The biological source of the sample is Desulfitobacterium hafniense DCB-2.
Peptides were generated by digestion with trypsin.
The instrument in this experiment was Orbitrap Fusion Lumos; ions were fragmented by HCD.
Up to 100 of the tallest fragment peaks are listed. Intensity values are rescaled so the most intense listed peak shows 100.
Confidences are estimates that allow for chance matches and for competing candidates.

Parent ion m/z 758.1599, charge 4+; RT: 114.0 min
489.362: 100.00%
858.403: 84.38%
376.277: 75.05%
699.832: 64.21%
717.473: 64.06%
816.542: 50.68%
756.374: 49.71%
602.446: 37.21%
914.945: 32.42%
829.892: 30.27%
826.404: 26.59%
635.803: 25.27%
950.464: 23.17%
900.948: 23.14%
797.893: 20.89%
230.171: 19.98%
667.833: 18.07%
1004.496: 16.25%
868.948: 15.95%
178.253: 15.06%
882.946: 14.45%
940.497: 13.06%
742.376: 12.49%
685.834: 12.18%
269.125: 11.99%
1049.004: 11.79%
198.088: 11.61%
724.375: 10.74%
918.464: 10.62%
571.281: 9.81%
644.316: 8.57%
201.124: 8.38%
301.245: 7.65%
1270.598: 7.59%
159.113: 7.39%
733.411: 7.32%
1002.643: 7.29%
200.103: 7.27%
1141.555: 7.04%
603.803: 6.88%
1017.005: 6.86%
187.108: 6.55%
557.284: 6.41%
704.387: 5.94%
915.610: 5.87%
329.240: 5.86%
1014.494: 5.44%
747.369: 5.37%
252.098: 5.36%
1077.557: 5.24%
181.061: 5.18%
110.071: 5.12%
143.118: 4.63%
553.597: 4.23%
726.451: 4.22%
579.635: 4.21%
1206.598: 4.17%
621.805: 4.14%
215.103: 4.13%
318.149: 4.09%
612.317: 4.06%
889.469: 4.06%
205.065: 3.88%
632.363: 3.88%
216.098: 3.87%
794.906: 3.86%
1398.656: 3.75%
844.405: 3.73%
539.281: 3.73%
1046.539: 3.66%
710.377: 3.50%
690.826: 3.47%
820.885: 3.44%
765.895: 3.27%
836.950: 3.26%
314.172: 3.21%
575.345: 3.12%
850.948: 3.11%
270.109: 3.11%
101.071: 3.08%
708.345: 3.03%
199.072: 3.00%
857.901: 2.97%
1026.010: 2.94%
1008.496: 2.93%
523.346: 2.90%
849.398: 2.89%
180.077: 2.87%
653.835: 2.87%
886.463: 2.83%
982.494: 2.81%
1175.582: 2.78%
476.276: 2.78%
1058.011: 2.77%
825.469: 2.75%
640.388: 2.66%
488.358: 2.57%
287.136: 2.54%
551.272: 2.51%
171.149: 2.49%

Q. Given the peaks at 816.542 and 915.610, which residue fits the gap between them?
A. The step is 99.068; valine (V) has residue mass 99.068 and matches it.

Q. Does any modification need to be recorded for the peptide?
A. Yes, it bears a TMT 6/10/11-plex tag on the N-terminus, oxidation on M2, oxidation on M12 and a TMT 6/10/11-plex tag on K23.

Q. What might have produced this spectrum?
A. [TMT6plex]-VM[Oxidation]VEGQDHEQLM[Oxidation]GLAQSVVDIIK[TMT6plex]
Est. probability: 0.99

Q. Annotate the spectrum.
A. {"489.362": "y2", "858.403": "b13++", "376.277": "y1", "699.832": "b10++", "717.473": "y4", "816.542": "y5", "756.374": "b11++", "602.446": "y3", "914.945": "b14++", "829.892": "b12++", "635.803": "b9++", "950.464": "b15++", "230.171": "intact tag", "1004.496": "b7", "940.497": "b7-CH4SO", "269.125": "int(AQS-H2O)", "1049.004": "b17-H2O++", "198.088": "int(QS-H2O)", "571.281": "b8++", "301.245": "a1", "1270.598": "b9", "159.113": "int(SV-CO)", "1002.643": "y7", "200.103": "int(AQ)", "1141.555": "b8", "187.108": "int(SV)", "704.387": "b4", "915.610": "y6", "329.240": "b1", "1014.494": "b16++", "747.369": "b11-H2O++", "1077.557": "b8-CH4SO", "110.071": "imm. H", "1206.598": "b9-CH4SO", "215.103": "int(VD)", "318.149": "int(LM[Oxidation]G)", "889.469": "b6", "205.065": "int(M[Oxidation]G)", "216.098": "int(QS)", "1398.656": "b10", "690.826": "b10-H2O++", "820.885": "b12-H2O++", "314.172": "int(VVD)", "575.345": "b3", "101.071": "imm. Q", "849.398": "b13-H2O++", "476.276": "b2", "1058.011": "b17++", "825.469": "b6-CH4SO", "640.388": "b4-CH4SO", "287.136": "int(AQS)"}

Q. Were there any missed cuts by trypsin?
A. None were missed.

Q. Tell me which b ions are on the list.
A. b1, b2, b3, b4, b6, b7, b8, b9, b10, b11, b12, b13, b14, b15, b16 and b17.

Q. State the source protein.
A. Phosphoglucosamine mutase (glmM, Q24NW7), residues 419 to 441.

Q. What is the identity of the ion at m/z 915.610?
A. You are looking at y6 at m/z 915.610, which corresponds to the last 6 residues (VVDIIK), charge 1+.